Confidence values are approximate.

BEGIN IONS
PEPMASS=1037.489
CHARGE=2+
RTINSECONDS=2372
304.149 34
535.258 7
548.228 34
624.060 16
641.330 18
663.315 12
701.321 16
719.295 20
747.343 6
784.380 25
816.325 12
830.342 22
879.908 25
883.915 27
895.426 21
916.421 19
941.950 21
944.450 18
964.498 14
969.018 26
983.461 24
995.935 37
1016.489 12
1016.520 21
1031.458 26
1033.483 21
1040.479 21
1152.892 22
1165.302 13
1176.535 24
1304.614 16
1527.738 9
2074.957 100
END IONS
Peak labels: 747.343 (y6) | 1016.520 (y9 +GVL) | 1176.535 (y10 +C[+57.0215]) | 1304.614 (y11 +Q) | 641.330 (b7) | 1527.738 (b15)
What it could be: {"ANAIEAAEQC[+57.0215]GVLSLPDC[+57.0215]R": 0.90}
Calculated monoisotopic mass: 2072.9619 Da
Matched intensity: 13%
Cleavages seen: 6 of 18
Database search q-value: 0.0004
From protein: Ribosomal RNA small subunit methyltransferase E (BruAb2_0470, Q578P2)
Taxon: Brucella abortus
Precursor neutral mass: 2072.963 Da

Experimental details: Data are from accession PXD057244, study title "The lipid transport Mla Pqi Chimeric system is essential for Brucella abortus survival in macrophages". Sample from Brucella abortus. Sample conditions: material: cell lysate; extract: Strep-tag affinity pull-down of MpcA (MagStrep XT beads). Digested with trypsin. MS/MS acquired on timsTOF Pro.